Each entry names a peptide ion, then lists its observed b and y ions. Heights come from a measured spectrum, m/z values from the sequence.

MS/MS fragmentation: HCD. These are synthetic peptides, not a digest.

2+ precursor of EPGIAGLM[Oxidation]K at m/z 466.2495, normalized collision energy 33
147.113	26	y1+
227.103	5	b2+
284.124	2	b3+
294.148	36	y2+
401.728	9	y8++
407.232	9	y3+
464.254	54	y4+
535.291	100	y5+
648.375	4	y6+
705.396	28	y7+

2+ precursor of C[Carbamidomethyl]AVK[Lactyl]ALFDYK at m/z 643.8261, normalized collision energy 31
147.113	58	y1+
232.075	1	b2+
310.176	96	y2+
331.143	8	b3+
425.203	39	y3+
478.758	13	y7++
528.292	6	y8++
570.773	2	b9++
572.271	45	y4+
685.356	45	y5+
715.381	2	b6+
756.393	95	y6+
956.509	100	y7+
1055.577	41	y8+
1126.614	6	y9+
1140.539	1	b9+

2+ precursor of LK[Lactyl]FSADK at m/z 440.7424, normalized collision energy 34
147.113	100	y1+
262.140	15	y2+
314.207	13	b2+
333.177	11	y3+
420.209	17	y4+
567.277	16	y5+
767.393	5	y6+

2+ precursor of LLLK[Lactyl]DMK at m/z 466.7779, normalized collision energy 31
147.113	15	y1+
227.175	39	b2+
278.153	27	y2+
340.259	2	b3+
353.694	5	y5++
393.180	15	y3+
410.236	5	y6++
540.376	1	b4+
593.296	27	y4+
655.403	1	b5+
706.380	100	y5+
819.464	39	y6+

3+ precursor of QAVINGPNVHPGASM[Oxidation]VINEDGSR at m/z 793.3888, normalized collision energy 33
175.119	7	y1+
200.103	22	b2+
262.151	3	y2+
299.171	27	b3+
319.172	22	y3+
412.255	2	b4+
434.199	5	y4+
563.242	4	y5+
674.812	14	y13++
677.285	10	y6+
743.341	7	y14++
790.369	11	y7+
794.416	100	b8+
889.437	5	y8+
898.423	4	y17++
926.934	11	y18++
983.955	15	y19++
1036.473	3	y9+
1040.497	7	y20++
1090.032	5	y21++
1123.505	2	y10+
1125.550	1	y22++
1194.542	2	y11+
1251.563	3	y12+
1348.616	31	y13+
1485.675	5	y14+

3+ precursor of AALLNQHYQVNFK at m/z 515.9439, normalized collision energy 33
143.081	53	b2+
147.113	34	y1+
256.166	26	b3+
294.181	44	y2+
369.250	2	b4+
408.224	41	y3+
468.240	34	y7++
507.293	24	y4+
532.270	5	y8++
589.291	87	y9++
635.351	26	y5+
645.833	100	y10++
702.375	50	y11++
737.894	16	y12++
798.414	68	y6+
935.473	64	y7+
1063.532	13	y8+
1177.575	22	y9+
1290.659	3	y10+

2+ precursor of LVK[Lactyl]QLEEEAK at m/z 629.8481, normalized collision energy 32
147.113	72	y1+
213.160	53	b2+
218.150	49	y2+
347.193	14	y3+
413.276	46	b3+
476.235	38	y4+
523.772	67	y8++
541.334	7	b4+
573.306	12	y9++
605.278	23	y5+
654.419	2	b5+
718.362	63	y6+
783.461	1	b6+
846.420	61	y7+
1046.536	100	y8+
1145.605	8	y9+

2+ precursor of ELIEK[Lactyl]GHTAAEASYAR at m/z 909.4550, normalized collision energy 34
175.119	22	y1+
243.134	65	b2+
246.156	5	y2+
356.218	13	b3+
409.219	5	y3+
485.261	7	b4+
496.251	14	y4+
538.760	9	y10++
567.289	28	y5+
667.328	17	y12++
685.377	3	b5+
696.331	13	y6+
731.850	13	y13++
742.398	2	b6+
767.368	30	y7+
788.392	11	y14++
838.405	50	y8+
879.457	7	b7+
939.453	63	y9+
980.505	4	b8+
1051.542	4	b9+
1076.512	45	y10+
1122.579	3	b10+
1133.533	100	y11+
1251.622	4	b11+
1333.650	30	y12+
1462.692	29	y13+
1575.776	5	y14+

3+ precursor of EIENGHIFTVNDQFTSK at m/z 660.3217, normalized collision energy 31
147.113	43	y1+
234.145	22	y2+
243.134	55	b2+
335.193	35	y3+
363.177	10	y6++
482.261	30	y4+
521.254	13	b9++
543.241	1	b5+
610.320	35	y5+
718.862	3	y12++
725.346	32	y6+
747.373	3	y13++
804.394	2	y14++
839.389	100	y7+
938.458	28	y8+
940.452	6	b8+
1039.505	24	y9+
1041.500	4	b9+
1186.574	45	y10+
1299.658	25	y11+

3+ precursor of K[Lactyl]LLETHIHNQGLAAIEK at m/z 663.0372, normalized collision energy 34
147.113	44	y1+
276.155	28	y2+
314.207	36	b2+
389.239	15	y3+
427.292	25	b3+
460.277	13	y4+
531.314	11	y5+
540.793	6	y10++
579.817	5	b9++
597.336	3	y11++
643.846	14	b10++
644.398	3	y6+
665.865	12	y12++
672.357	17	b11++
701.419	14	y7+
716.389	21	y13++
728.899	9	b12++
764.418	17	b13++
780.910	16	y14++
794.441	9	b6+
799.936	5	b14++
829.478	5	y8+
837.452	51	y15++
893.994	17	y16++
907.525	4	b7+
920.999	3	b16++
943.521	23	y9+
1044.584	3	b8+
1080.580	100	y10+
1193.664	12	y11+
1286.685	10	b10+

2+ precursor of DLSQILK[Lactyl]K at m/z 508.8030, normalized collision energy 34
147.113	52	y1+
229.118	70	b2+
316.150	13	b3+
347.229	100	y2+
444.209	9	b4+
460.313	68	y3+
573.397	54	y4+
701.456	14	y5+
788.488	100	y6+

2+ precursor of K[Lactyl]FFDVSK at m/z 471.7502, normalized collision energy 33
147.113	70	y1+
234.145	100	y2+
298.158	1	y5++
333.213	33	y3+
348.192	20	b2+
448.240	20	y4+
495.260	9	b3+
595.309	55	y5+
610.287	13	b4+
742.377	45	y6+

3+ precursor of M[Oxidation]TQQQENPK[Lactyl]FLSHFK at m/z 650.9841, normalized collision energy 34
147.113	87	y1+
249.090	17	b2+
294.181	62	y2+
377.149	16	b3+
431.240	18	y3+
505.208	22	b4+
518.272	38	y4+
538.300	84	y8++
631.356	39	y5+
633.266	16	b5+
778.425	100	y6+
876.352	11	b7+
978.541	25	y7+
1075.594	65	y8+
1189.636	14	y9+
1318.679	13	y10+

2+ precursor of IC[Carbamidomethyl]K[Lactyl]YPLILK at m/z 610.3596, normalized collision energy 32
147.113	81	y1+
260.197	52	y2+
274.122	1	b2+
373.281	32	y3+
473.802	3	y7++
480.765	6	b7++
486.365	6	y4+
553.818	4	y8++
583.418	100	y5+
637.301	8	b4+
746.481	96	y6+
847.438	2	b6+
946.597	79	y7+
960.522	2	b7+
1073.606	2	b8+